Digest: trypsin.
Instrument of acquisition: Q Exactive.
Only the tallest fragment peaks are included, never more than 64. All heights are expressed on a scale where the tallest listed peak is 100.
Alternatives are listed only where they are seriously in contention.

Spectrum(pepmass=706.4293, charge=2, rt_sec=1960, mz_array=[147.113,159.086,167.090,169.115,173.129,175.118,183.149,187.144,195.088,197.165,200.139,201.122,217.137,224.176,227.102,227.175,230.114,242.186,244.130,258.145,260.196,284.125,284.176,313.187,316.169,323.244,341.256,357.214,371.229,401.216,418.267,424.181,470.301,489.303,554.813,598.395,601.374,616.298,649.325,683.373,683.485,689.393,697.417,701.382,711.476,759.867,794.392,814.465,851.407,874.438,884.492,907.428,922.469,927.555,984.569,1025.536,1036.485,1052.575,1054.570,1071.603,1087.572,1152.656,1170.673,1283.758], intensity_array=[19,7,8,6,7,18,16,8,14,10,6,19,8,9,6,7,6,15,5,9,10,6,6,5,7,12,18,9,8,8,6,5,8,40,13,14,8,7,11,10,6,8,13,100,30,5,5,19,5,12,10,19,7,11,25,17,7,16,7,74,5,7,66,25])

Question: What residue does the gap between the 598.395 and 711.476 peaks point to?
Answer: Here the gap is 113.081, a match for leucine or isoleucine (L/I) with its residue mass of 113.084.

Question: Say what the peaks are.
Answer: y1+ = 147.11; b2-H2O+ = 224.18; internal LI = 227.18; internal AGT = 230.11; b2+ = 242.19; internal VSG = 244.13; internal SGL = 258.15; y2+ = 260.20; internal PDA = 284.13; b3-H2O+ = 323.24; b3+ = 341.26; internal LVSG = 357.21; internal SGLI = 371.23; y4+ = 418.27; y5+ = 489.30; b6+ = 598.40; y7-H2O+ = 683.37; a7+ = 683.49; precursor-H2O++ = 697.42; y7+ = 701.38; b7+ = 711.48; y8+ = 814.47; y9+ = 927.56; y10+ = 984.57; y11-NH3+ = 1054.57; y11+ = 1071.60; b12+ = 1152.66; y12+ = 1170.67; y13+ = 1283.76

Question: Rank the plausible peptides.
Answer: KLVSGLIPDAGTLK
Est. probability: 0.99

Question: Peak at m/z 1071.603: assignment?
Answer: m/z 1071.603 represents y11+, namely the last 11 residues (SGLIPDAGTLK), charge 1+.

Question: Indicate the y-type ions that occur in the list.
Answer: y1, y2, y4, y5, y7, y8, y9, y10, y11, y12 and y13.